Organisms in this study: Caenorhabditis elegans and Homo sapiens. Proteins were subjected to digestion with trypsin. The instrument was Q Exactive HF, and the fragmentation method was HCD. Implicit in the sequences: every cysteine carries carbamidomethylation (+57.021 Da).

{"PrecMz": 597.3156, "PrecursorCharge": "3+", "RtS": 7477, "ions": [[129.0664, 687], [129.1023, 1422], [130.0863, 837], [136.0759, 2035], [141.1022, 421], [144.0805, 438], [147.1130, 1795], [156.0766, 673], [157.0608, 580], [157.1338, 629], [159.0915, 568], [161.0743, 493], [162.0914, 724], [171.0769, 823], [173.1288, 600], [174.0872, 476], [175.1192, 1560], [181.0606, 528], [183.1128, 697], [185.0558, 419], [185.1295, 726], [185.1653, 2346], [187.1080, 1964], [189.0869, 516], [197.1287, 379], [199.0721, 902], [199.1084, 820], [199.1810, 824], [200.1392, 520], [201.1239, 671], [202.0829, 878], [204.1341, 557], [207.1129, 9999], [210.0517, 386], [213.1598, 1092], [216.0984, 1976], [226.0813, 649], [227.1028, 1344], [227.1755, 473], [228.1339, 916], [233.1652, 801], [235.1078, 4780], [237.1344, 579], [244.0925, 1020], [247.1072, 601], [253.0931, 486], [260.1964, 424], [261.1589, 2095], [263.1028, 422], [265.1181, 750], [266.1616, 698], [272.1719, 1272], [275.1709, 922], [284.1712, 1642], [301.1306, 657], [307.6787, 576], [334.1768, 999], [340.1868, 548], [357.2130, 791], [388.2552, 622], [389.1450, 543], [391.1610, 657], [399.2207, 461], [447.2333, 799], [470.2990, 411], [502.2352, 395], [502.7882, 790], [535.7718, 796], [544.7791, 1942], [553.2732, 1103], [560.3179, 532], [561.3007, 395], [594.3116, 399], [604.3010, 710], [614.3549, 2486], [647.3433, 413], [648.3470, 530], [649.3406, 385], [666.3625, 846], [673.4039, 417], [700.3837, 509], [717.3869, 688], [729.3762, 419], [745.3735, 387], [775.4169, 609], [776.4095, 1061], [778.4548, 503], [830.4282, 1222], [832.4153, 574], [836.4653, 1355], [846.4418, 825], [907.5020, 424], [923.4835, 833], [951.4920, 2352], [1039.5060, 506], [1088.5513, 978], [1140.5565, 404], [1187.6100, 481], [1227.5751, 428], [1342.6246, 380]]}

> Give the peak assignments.
175.1192 = y(1), 553.2732 = y(4), 666.3625 = y(5), 836.4653 = y(7), 951.4920 = y(8), 1088.5513 = y(9), 544.7791 = y(9)++, 1187.6100 = y(10), 594.3116 = y(10)++, 700.3837 = y(12)++, 244.0925 = b(2), 391.1610 = b(3), 648.3470 = y(5)-H2O, 535.7718 = y(9)-H2O++, 226.0813 = b(2)-H2O, 216.0984 = a(2), 136.0759 = imm. Y

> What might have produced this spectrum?
NEFLVVHN[Deamidated]GIITNYR
ID confidence: very strong, 99%